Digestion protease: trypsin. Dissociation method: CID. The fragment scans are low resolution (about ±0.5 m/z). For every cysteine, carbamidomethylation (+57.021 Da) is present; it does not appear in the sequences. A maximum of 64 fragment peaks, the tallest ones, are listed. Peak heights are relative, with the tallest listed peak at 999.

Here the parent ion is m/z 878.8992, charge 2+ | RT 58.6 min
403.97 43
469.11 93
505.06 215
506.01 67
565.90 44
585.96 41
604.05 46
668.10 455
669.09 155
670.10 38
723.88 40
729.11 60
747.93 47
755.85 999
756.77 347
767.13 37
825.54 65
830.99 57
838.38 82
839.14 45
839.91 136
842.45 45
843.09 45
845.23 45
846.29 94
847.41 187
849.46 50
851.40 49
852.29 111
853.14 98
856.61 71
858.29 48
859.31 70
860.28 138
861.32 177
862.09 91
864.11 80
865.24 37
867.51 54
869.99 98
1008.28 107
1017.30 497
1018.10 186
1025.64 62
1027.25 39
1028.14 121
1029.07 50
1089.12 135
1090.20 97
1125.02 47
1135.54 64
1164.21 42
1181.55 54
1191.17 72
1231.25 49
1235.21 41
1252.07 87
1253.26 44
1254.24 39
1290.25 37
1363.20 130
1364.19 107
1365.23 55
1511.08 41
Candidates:
1. FVFGDYM[Oxidation]NVYTEQK | 99%
Chemical formula: C81H113N17O25S; Calculated mass: 1755.7814 Da; Precursor error: +1.4 ppm; Explained intensity: 45%; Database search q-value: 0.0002; Residues the ladder does not order: F1-V2, G4-D5, M7-N8, E12-K14
Identified fragments:
403.97 43 y3
469.11 93 n/a
505.06 215 y4
506.01 67 y4 iso1
565.90 44 b5
585.96 41 n/a
604.05 46 n/a
668.10 455 y5
669.09 155 y5 iso1
670.10 38 n/a
723.88 40 n/a
729.11 60 b6
747.93 47 n/a
755.85 999 y12²⁺
756.77 347 n/a
767.13 37 y6
825.54 65 n/a
830.99 57 n/a
838.38 82 n/a
839.14 45 n/a
839.91 136 n/a
842.45 45 n/a
843.09 45 n/a
845.23 45 n/a
846.29 94 n/a
847.41 187 n/a
849.46 50 n/a
851.40 49 n/a
852.29 111 n/a
853.14 98 n/a
856.61 71 n/a
858.29 48 n/a
859.31 70 n/a
860.28 138 n/a
861.32 177 n/a
862.09 91 n/a
864.11 80 y7-NH3
865.24 37 y7-NH3 iso1
867.51 54 n/a
869.99 98 n/a
1008.28 107 n/a
1017.30 497 n/a
1018.10 186 n/a
1025.64 62 n/a
1027.25 39 n/a
1028.14 121 y8
1029.07 50 y8 iso1
1089.12 135 b9
1090.20 97 b9 iso1
1125.02 47 n/a
1135.54 64 n/a
1164.21 42 n/a
1181.55 54 n/a
1191.17 72 y9
1231.25 49 n/a
1235.21 41 b10-NH3
1252.07 87 b10
1253.26 44 b10 iso1
1254.24 39 n/a
1290.25 37 n/a
1363.20 130 y11
1364.19 107 y11 iso1
1365.23 55 n/a
1511.08 41 n/a